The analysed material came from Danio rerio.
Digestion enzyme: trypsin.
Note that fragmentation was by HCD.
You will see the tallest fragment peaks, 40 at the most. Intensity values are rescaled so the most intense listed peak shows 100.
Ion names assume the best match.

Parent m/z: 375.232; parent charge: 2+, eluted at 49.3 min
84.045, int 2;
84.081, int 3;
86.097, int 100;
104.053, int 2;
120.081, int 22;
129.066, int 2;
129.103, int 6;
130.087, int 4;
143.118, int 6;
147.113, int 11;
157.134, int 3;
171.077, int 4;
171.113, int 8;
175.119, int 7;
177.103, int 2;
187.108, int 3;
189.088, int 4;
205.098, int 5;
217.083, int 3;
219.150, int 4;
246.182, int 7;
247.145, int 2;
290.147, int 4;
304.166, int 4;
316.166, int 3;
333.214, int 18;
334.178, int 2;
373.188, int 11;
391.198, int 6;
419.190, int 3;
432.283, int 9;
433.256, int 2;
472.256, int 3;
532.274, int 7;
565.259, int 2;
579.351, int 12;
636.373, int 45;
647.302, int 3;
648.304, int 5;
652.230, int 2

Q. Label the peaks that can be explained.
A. 84.081 (imm K-NH3); 86.097 (imm L/I); 120.081 (imm F); 129.103 (y1-H2O); 130.087 (y1-NH3); 143.118 (a2); 147.113 (y1); 171.113 (b2); 177.103 (GF-CO internal); 187.108 (VS internal); 205.098 (GF internal); 219.150 (FV-CO internal); 246.182 (y2); 247.145 (FV internal); 304.166 (GFV internal); 316.166 (FVS-H2O internal); 333.214 (y3); 334.178 (FVS internal); 391.198 (GFVS internal); 432.283 (y4); 579.351 (y5); 636.373 (y6)

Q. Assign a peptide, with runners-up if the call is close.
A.
  LGFVSVK, probability 0.99

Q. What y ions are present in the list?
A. y1, y2, y3, y4, y5 and y6.

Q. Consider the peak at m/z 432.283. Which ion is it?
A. m/z 432.283: y4, the last 4 residues (VSVK), charge 1+.

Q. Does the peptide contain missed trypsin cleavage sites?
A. None were missed.

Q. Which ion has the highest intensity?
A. The ion imm L/I gives the peak at m/z 86.097; it corresponds to the immonium ion of leucine or isoleucine.